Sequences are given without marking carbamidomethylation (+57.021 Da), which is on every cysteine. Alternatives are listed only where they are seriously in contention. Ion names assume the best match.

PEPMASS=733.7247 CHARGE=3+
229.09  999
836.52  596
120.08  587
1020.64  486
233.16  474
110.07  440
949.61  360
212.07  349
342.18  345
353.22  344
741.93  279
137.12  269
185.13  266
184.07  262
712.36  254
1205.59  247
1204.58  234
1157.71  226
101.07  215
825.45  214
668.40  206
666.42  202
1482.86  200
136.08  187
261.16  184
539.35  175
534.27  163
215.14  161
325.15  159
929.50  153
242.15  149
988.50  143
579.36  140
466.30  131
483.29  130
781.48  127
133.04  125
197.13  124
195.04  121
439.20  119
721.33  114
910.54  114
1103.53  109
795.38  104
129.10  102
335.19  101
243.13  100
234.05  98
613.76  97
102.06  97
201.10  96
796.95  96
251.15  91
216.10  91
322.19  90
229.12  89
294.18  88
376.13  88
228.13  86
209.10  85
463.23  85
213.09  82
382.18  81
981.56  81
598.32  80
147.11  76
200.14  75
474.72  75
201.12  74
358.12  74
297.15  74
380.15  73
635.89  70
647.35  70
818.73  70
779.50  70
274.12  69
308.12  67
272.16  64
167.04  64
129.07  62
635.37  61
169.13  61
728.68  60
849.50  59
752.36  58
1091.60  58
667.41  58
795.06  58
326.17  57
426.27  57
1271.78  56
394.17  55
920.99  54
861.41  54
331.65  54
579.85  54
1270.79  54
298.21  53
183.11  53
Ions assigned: y1 (185.13); y3 (353.22); y4 (466.30); y6 (666.42); y7 (779.50); y8 (836.52); y9 (949.61); y10 (1020.64); y11 (1157.71); y11++ (579.36); y12 (1270.79); y12++ (635.89); y14 (1482.86); y14++ (741.93); y16++ (849.50); y17++ (929.50); b2 (229.09); b3 (342.18); y15-H2O++ (796.95); y17-NH3++ (920.99); b2-NH3 (212.07); b3-NH3 (325.15); a2 (201.10); internal LS-H2O (183.11); internal NI-CO (200.14); internal LS (201.12); internal HA (209.10); internal PD (213.09); internal SQ (216.10); internal NI (228.13); internal DL (229.12); internal AIG (242.15); internal LH (251.15); internal IC (274.12); internal LHA (322.19); internal PDL (326.17); internal CSQ-H2O (358.12); internal CSQ (376.13); internal PDLH (463.23); internal PDLHA (534.27); internal PDLHAI (647.35); Imm-Q (101.07); Imm-H (110.07); Imm-C(cam) (133.04)
First choice: NNICSQPDLHAIGLSIIPAR(+10)
Match confidence: 99%
Other candidates: n/a
Monoisotopic mass: 2198.1505 Da
Precursor mass error: +0.8 ppm
Bonds covered: 14 of 19
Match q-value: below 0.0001
Protein: DNA repair protein complementing XP-C cells (XPC, Q01831)
Protein's organism: Homo sapiens
Residues whose order the peaks leave open: S5-Q6, P7-D8, S15-I16, P18-A19

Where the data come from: Organism: Homo sapiens. The digestion used trypsin. Peptides were fragmented with HCD and the spectra were recorded on Q Exactive.